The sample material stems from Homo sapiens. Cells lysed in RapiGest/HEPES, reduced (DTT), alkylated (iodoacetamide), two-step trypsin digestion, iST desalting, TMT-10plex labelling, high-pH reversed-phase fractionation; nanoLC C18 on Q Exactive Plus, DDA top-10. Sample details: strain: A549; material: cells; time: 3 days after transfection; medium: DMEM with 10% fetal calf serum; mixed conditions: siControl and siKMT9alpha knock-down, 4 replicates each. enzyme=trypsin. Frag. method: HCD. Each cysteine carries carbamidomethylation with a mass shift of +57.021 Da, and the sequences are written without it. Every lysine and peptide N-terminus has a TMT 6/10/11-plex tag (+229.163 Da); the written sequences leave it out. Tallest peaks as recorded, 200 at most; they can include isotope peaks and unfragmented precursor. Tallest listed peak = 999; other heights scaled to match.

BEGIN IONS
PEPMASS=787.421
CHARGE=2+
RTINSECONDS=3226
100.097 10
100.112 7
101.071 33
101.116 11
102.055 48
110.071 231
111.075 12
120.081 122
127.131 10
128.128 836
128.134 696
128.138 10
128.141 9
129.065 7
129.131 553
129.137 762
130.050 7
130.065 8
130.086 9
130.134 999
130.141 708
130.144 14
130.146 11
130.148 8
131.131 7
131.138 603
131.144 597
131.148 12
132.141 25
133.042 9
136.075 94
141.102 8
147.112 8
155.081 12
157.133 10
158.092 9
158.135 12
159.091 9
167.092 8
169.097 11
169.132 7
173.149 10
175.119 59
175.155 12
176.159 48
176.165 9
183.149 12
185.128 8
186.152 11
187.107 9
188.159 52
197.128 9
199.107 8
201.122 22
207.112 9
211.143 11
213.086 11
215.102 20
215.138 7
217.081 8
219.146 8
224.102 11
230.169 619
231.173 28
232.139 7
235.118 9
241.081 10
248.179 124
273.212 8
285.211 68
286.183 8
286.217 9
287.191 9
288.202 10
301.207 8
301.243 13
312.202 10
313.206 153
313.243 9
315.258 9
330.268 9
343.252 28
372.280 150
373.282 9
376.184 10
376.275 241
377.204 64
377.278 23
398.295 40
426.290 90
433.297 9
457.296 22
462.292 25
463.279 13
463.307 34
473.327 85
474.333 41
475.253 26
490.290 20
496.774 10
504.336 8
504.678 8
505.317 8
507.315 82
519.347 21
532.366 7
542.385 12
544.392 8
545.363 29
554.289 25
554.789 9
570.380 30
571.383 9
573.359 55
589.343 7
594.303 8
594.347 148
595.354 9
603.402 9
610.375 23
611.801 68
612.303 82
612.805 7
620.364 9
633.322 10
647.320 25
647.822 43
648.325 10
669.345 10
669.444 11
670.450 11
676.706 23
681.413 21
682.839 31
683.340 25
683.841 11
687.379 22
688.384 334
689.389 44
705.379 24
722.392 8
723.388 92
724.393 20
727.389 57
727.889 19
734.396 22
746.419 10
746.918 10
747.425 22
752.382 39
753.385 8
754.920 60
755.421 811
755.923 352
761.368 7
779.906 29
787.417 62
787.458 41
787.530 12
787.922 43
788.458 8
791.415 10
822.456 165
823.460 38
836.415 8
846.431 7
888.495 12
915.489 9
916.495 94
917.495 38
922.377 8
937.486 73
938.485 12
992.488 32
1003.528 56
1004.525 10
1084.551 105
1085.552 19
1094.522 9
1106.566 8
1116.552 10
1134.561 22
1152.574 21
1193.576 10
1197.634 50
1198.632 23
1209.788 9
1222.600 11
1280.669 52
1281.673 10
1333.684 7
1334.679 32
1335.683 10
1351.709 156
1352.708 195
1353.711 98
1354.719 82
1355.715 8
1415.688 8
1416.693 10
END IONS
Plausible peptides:
* M[+15.9949]IFDVESMK [99%]
Elemental formula: C64[13C]8H118N12[15N]2O20S2 | Intensity explained: 74% | Bond coverage: 8 of 8 | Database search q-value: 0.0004 | Species: Homo sapiens | Precursor neutral mass: 1572.827 Da | Residues whose order the peaks leave open: none
Ions assigned:
- 102.055: imm E
- 120.081: imm F
- 127.131: reporter ion
- 128.128: reporter ion
- 128.134: reporter ion
- 128.138: reporter ion
- 128.141: reporter ion
- 129.131: reporter ion
- 129.137: reporter ion
- 130.134: reporter ion
- 130.141: reporter ion
- 130.144: reporter ion
- 130.146: reporter ion
- 130.148: reporter ion
- 131.131: reporter ion
- 131.138: reporter ion
- 131.144: reporter ion
- 131.148: reporter ion
- 132.141: reporter ion M+1
- 230.169: tag ion
- 231.173: tag ion M+1
- 376.184: internal IFD
- 376.275: y1
- 377.204: b1
- 377.278: y1 M+1
- 426.290: b2-CH4SO
- 462.292: a2
- 475.253: internal IFDV
- 490.290: b2
- 507.315: y2
- 573.359: b3-CH4SO
- 594.347: y3
- 595.354: y3 M+1
- 688.384: b4-CH4SO
- 689.389: b4-CH4SO M+1
- 705.379: y4-H2O
- 723.388: y4
- 724.393: y4 M+1
- 752.382: b4
- 753.385: b4 M+1
- 755.421: precursor-CH4SO++
- 755.923: precursor-CH4SO++ M+1
- 787.417: precursor++
- 787.458: b5-CH4SO
- 787.922: precursor++ M+1
- 788.458: b5-CH4SO M+1
- 822.456: y5
- 823.460: y5 M+1
- 916.495: b6-CH4SO
- 917.495: b6-CH4SO M+1
- 937.486: y6
- 938.485: y6 M+1
- 1003.528: b7-CH4SO
- 1004.525: b7-CH4SO M+1
- 1084.551: y7
- 1085.552: y7 M+1
- 1134.561: b8-CH4SO
- 1197.634: y8
- 1198.632: y8 M+1